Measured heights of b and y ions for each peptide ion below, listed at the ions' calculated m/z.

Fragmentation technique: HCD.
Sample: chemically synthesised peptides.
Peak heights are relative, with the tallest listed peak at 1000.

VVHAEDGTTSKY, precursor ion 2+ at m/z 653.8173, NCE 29
554.749 1000 y(10)++
336.203 470 b(3)
971.432 270 y(9)
310.176 210 y(2)
182.081 170 y(1)
407.240 160 b(4)
1108.491 150 y(10)
900.395 140 y(8)
604.283 130 y(11)++
397.208 100 y(3)
536.283 100 b(5)
656.325 90 y(6)
809.379 90 b(8)
651.310 80 b(6)
199.144 70 b(2)
498.256 60 y(4)
771.352 60 y(7)
997.458 60 b(10)
708.331 50 b(7)
910.427 40 b(9)
1125.553 30 b(11)
599.304 10 y(5)

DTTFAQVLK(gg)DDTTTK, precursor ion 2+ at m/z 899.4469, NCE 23
1035.532 1000 y(8)
922.448 740 y(7)
1134.600 590 y(9)
763.362 540 b(7)
680.310 490 y(6)
1262.659 470 y(10)
791.410 380 y(13)++
740.886 370 y(12)++
1333.696 360 y(11)
536.235 330 b(5)
876.446 280 b(8)
664.294 250 b(6)
667.352 200 y(11)++
1118.584 200 b(9)
841.933 170 y(14)++
465.198 160 b(4)
565.283 160 y(5)
450.256 150 y(4)
248.160 120 y(2)
349.208 120 y(3)
318.130 100 b(3)
1233.611 90 b(10)
147.113 80 y(1)
1348.638 80 b(11)
631.833 70 y(10)++
1480.764 70 y(12)
1449.686 50 b(12)
1550.733 50 b(13)
1651.781 40 b(14)
217.082 20 b(2)

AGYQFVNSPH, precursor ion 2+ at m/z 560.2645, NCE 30
700.341 1000 y(6)
253.130 620 y(2)
292.129 610 b(3)
553.273 560 y(5)
454.204 440 y(4)
340.162 250 y(3)
828.400 210 y(7)
156.077 190 y(1)
420.188 140 b(4)
414.704 90 y(7)++
567.256 90 b(5)
496.235 70 y(8)++
129.066 60 b(2)
666.325 30 b(6)
991.463 30 y(8)
277.140 20 y(5)++
1048.485 20 y(9)

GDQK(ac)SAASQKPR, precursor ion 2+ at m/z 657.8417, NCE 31
844.464 1000 y(8)
272.172 500 y(2)
757.432 410 y(7)
686.394 390 y(6)
615.357 340 y(5)
571.817 240 y(10)++
1014.569 210 y(9)
471.220 180 b(4)
507.788 150 y(9)++
301.114 120 b(3)
400.267 120 y(3)
528.325 110 y(4)
700.326 70 b(7)
173.056 40 b(2)
175.119 40 y(1)
558.252 40 b(5)

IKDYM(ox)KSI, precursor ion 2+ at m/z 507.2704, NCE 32
450.728 1000 y(7)++
772.355 730 y(6)
900.450 430 y(7)
219.134 310 y(2)
242.186 260 b(2)
347.229 250 y(3)
441.723 250 b(7)++
657.328 190 y(5)
357.213 150 b(3)
795.407 130 b(6)
132.102 120 y(1)
494.264 100 y(4)
882.439 100 b(7)
398.207 40 b(6)++
667.312 40 b(5)
520.277 30 b(4)